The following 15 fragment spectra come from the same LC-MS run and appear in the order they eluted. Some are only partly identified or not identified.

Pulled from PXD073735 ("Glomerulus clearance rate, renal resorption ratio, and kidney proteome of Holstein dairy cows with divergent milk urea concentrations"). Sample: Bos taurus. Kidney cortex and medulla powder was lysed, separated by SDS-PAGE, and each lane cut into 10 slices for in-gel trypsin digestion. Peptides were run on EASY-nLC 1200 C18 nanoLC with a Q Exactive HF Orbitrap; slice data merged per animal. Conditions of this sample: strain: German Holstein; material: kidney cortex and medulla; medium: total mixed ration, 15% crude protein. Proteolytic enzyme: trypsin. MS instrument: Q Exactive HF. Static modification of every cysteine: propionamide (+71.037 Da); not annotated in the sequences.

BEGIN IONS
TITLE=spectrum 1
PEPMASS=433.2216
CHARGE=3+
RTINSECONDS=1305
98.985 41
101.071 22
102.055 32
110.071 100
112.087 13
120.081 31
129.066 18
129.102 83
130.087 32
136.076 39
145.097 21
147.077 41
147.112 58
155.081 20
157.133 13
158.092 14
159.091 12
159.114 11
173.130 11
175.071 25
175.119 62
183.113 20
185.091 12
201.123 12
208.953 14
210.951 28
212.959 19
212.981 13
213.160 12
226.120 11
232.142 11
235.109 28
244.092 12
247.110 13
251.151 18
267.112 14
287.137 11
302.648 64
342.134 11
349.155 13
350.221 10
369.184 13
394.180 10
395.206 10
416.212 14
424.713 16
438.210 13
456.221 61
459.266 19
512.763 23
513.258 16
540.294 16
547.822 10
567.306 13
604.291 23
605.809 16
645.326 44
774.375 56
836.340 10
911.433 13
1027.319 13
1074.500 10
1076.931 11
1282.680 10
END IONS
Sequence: SSVLHEGEGNIR, secure, 99%
Fragment matches: 110.071: Imm-H; 175.119: y1; 456.221: y8^2+; 774.375: y7; 645.326: y6; 147.077: a2; 102.055: Imm-E; 175.071: b2; 512.763: y9^2+; 459.266: y4; 605.809: y11^2+; 158.092: y1-NH3; 911.433: y8; 112.087: Imm-R-NH3; 244.092: internal-GEG; 350.221: internal-VLH

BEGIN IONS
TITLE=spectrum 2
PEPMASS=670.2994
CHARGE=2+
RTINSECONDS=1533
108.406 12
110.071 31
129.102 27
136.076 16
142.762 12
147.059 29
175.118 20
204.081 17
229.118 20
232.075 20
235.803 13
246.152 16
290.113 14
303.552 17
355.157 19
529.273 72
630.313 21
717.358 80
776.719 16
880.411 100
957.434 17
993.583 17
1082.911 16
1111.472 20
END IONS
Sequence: LDGCYSTPQER, secure, 99%
Fragment matches: 880.411: y7; 717.358: y6; 529.273: y4; 630.313: y5; 175.118: y1; 232.075: internal-GC; 1111.472: y9; 229.118: b2; 355.157: internal-PQE; 204.081: internal-GC-CO; 136.076: Imm-Y

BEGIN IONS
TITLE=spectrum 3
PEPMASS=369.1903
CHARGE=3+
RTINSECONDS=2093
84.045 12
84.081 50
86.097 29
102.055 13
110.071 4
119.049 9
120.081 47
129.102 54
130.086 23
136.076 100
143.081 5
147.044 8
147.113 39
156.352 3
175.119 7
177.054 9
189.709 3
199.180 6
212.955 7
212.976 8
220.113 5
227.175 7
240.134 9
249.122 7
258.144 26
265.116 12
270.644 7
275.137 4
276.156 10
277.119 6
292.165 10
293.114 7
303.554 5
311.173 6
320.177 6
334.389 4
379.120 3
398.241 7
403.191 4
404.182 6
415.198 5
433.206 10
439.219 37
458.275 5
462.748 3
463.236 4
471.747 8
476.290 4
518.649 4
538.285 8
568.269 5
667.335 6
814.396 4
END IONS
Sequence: YKFEVYEK, secure, 99%
Fragment matches: 136.076: Imm-Y; 129.102: y1-H2O; 84.081: Imm-K-NH3; 120.081: Imm-F; 147.113: y1; 439.219: y3; 258.144: y2-H2O; 130.086: y1-NH3; 102.055: Imm-E; 84.045: Imm-E-H2O; 265.116: internal-YE-CO; 276.156: y2; 292.165: b2; 538.285: y4; 471.747: y7^2+; 293.114: internal-YE; 249.122: internal-FE-CO; 277.119: internal-FE; 667.335: b5; 568.269: b4; 220.113: y3^2+; 814.396: y6; 275.137: b2-NH3; 463.236: y7-NH3^2+; 462.748: y7-H2O^2+

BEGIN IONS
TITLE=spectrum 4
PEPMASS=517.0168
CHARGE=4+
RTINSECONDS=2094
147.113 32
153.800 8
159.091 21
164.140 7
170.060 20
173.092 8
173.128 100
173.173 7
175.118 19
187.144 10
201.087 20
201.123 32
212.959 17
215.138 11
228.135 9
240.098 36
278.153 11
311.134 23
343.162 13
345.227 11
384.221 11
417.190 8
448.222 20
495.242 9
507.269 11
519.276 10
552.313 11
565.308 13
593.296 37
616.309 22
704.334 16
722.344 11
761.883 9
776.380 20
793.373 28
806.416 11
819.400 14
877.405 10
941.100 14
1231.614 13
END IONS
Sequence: SLAGVDYKPVSATGAEEKDK, probable, 90%
Fragment matches: 173.128: a2; 201.123: b2; 147.113: y1; 616.309: y12^2+; 776.380: y7; 819.400: y15^2+; 343.162: internal-AGVD; 1231.614: y12; 507.269: b10-NH3^2+; 519.276: y4; 228.135: internal-AGV; 761.883: y14^2+

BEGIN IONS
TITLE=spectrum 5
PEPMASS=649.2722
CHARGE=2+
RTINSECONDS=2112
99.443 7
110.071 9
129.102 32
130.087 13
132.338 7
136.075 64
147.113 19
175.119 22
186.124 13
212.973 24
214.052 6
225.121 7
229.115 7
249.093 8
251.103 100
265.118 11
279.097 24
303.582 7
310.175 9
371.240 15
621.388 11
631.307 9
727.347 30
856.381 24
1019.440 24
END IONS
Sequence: DYYECTAAYK, secure, 99%
Fragment matches: 251.103: a2; 136.075: Imm-Y; 129.102: y1-H2O; 727.347: y6; 1019.440: y8; 279.097: b2; 856.381: y7; 147.113: y1; 130.087: y1-NH3; 310.175: y2

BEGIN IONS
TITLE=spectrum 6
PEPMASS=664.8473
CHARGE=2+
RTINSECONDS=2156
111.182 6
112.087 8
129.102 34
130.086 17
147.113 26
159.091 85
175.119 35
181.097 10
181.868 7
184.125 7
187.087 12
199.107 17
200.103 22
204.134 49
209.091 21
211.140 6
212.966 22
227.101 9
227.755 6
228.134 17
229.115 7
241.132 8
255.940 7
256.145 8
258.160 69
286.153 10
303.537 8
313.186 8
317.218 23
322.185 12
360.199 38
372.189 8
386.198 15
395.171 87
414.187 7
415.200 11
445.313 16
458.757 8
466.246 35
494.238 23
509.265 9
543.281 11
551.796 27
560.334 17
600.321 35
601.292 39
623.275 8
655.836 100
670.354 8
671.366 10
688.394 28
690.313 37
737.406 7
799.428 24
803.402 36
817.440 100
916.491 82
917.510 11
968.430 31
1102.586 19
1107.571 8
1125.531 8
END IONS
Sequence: EPWVEQDKLGK, secure, 99%
Fragment matches: 655.836: prec-H2O^2+; 817.440: y7; 395.171: b3-H2O; 159.091: Imm-W; 258.160: internal-WV-CO; 204.134: y2; 600.321: y10^2+; 129.102: y1-H2O; 688.394: y6; 551.796: y9^2+; 147.113: y1; 799.428: y7-H2O; 494.238: b4-H2O; 317.218: y3; 209.091: b2-H2O; 1102.586: y9; 560.334: y5; 199.107: a2; 130.086: y1-NH3; 445.313: y4; 543.281: y9-NH3^2+; 415.200: internal-WVE; 671.366: y6-NH3; 286.153: internal-WV; 227.101: b2; 458.757: y8^2+; 623.275: b5-H2O; 372.189: internal-QDK; 229.115: internal-VE

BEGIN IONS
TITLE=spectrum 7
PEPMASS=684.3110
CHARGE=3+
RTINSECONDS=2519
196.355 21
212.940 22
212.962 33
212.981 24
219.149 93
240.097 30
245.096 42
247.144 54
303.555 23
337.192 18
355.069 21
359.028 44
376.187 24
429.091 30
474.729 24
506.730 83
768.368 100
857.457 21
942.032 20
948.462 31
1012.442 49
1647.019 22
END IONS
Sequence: FVEQLGSYDPM[Oxidation]PNSHGEK, uncertain, 60%
Fragment matches: 768.368: y7; 219.149: a2; 506.730: y9^2+; 247.144: b2; 245.096: internal-PM[Oxidation]; 474.729: y9-CH4SO^2+; 376.187: b3

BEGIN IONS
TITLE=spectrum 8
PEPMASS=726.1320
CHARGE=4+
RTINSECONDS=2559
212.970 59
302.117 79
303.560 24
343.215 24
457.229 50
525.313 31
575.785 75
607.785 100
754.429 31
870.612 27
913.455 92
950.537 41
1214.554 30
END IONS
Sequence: KAVQGGAAAPVVGTVQGPVPGM[Oxidation]PPM[Oxidation]TQAPR, uncertain, 60%
Fragment matches: 607.785: y11^2+; 913.455: y8; 302.117: internal-PGM[Oxidation]; 575.785: y11-CH4SO^2+; 457.229: y8^2+; 950.537: b11; 754.429: b9; 525.313: b12^2+; 1214.554: y11; 343.215: y3

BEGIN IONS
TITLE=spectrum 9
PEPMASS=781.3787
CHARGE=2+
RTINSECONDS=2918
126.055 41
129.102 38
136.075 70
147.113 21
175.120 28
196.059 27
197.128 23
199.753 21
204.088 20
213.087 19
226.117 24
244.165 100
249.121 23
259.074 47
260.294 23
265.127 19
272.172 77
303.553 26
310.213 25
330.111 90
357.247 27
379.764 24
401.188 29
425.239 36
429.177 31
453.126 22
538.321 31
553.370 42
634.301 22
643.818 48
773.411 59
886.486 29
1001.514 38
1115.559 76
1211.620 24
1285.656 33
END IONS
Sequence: EM[Oxidation]AVNDLTEASIPR, secure, 99%
Fragment matches: 330.111: b3-H2O; 272.172: y2; 1115.559: y10; 773.411: y7; 259.074: b2-H2O; 1001.514: y9; 1285.656: y12; 429.177: b4-H2O; 886.486: y8; 175.120: y1; 213.087: b2-CH4SO

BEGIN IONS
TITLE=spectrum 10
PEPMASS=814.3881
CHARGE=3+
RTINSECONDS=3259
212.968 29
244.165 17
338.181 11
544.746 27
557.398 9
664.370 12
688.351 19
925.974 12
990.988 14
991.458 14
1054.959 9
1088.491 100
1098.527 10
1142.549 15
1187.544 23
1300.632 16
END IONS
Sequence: GTSSEEVNLSHIVPCEPVSEEK, probable, 90%
Fragment matches: 1088.491: y9; 544.746: y9^2+; 1187.544: y10; 688.351: y6; 1300.632: y11; 991.458: y8; 925.974: y16^2+; 338.181: internal-LSH; 1098.527: y19^2+

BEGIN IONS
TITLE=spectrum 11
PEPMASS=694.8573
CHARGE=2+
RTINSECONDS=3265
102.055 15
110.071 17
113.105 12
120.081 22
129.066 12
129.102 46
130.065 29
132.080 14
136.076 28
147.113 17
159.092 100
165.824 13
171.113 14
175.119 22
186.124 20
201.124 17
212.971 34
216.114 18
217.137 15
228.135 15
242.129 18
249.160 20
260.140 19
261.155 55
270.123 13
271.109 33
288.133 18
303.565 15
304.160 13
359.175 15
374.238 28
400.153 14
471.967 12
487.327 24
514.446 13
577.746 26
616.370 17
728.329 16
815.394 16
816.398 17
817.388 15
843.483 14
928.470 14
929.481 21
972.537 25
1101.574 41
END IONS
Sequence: WTEENLELINK, secure, 99%
Fragment matches: 159.092: Imm-W; 261.155: y2; 129.102: y1-H2O; 1101.574: y9; 374.238: y3; 972.537: y8; 487.327: y4; 260.140: a2; 288.133: b2; 147.113: y1; 616.370: y5; 102.055: Imm-E; 843.483: y7; 270.123: b2-H2O

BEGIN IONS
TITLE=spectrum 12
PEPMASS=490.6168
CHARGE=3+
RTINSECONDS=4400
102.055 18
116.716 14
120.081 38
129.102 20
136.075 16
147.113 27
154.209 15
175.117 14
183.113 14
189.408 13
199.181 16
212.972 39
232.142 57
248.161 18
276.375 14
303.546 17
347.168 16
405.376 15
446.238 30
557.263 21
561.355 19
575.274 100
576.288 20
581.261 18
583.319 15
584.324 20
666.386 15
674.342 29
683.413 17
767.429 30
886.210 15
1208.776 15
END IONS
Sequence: QLLLTNLVEVDGR, secure, 99%
Fragment matches: 575.274: y5; 232.142: y2; 446.238: y4; 674.342: y6; 557.263: y5-H2O; 102.055: Imm-E; 683.413: b6; 347.168: y3; 666.386: b6-NH3; 175.117: y1

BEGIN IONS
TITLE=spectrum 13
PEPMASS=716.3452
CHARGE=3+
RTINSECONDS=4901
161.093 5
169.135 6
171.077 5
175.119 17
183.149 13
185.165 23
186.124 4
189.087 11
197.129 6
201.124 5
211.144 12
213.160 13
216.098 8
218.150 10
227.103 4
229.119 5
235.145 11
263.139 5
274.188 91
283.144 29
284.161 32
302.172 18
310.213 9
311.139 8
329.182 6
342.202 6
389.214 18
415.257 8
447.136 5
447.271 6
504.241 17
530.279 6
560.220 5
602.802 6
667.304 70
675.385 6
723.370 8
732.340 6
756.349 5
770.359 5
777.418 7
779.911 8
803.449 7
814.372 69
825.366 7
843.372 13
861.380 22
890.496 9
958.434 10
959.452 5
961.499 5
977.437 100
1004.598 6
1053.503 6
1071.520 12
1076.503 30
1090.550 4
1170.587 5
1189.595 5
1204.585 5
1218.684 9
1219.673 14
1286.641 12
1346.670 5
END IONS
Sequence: STLLDSDEPLVYFYDDVR, secure, 99%
Fragment matches: 977.437: y7; 274.188: y2; 667.304: y5; 814.372: y6; 284.161: b3-H2O; 1076.503: y8; 283.144: internal-YF-CO; 185.165: internal-LV-CO; 861.380: b8; 389.214: y3; 302.172: b3; 175.119: y1; 504.241: y4; 843.372: b8-H2O; 183.149: internal-PL-CO; 213.160: internal-LV; 211.144: internal-PL; 1286.641: y10; 1071.520: b10; 189.087: b2; 235.145: internal-VY-CO; 958.434: b9; 310.213: internal-PLV; 311.139: internal-YF; 415.257: b4; 1053.503: b10-H2O; 732.340: b7; 342.202: internal-LLD; 530.279: b5; 1189.595: y9; 447.136: internal-DSDE; 263.139: internal-VY; 229.119: internal-LD; 171.077: b2-H2O; 161.093: a2; 1170.587: b11; 201.124: internal-LD-CO; 227.103: internal-EP

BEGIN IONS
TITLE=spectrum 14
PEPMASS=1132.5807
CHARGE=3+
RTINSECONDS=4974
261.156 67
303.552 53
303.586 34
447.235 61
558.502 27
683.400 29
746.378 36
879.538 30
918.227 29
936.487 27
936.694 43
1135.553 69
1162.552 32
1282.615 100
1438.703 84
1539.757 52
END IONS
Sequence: VIINAATLTGAM[Oxidation]DIALGSGATGVFTNSSWLWNK, uncertain, 60%
Fragment matches: 1282.615: y10; 1438.703: y12; 1135.553: y9; 261.156: y2; 447.235: y3; 1539.757: y13; 879.538: b9-H2O; 683.400: b7

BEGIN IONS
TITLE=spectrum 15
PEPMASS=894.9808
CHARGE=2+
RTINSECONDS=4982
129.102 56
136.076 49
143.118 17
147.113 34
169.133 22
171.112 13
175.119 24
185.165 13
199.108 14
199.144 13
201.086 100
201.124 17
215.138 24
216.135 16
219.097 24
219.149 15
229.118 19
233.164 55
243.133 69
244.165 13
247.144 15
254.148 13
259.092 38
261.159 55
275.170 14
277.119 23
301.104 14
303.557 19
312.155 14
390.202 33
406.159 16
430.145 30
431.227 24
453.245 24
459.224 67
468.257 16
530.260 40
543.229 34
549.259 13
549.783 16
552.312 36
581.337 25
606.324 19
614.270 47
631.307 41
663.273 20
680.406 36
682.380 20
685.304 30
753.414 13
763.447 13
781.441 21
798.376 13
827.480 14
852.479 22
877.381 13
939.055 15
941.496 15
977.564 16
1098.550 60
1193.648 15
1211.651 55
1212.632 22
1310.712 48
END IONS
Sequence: [Gln->pyro-Glu]-QSLFATKPGGGALVFLEA, probable, 90%
Fragment matches: 201.086: y2-H2O; 459.224: b4; 1098.550: b12; 1211.651: b13; 1310.712: b14; 631.307: b6; 530.260: b5; 390.202: internal-FLE; 431.227: a4; 219.097: y2; 453.245: internal-PGGGAL; 606.324: b13^2+; 549.783: b12^2+; 312.155: b3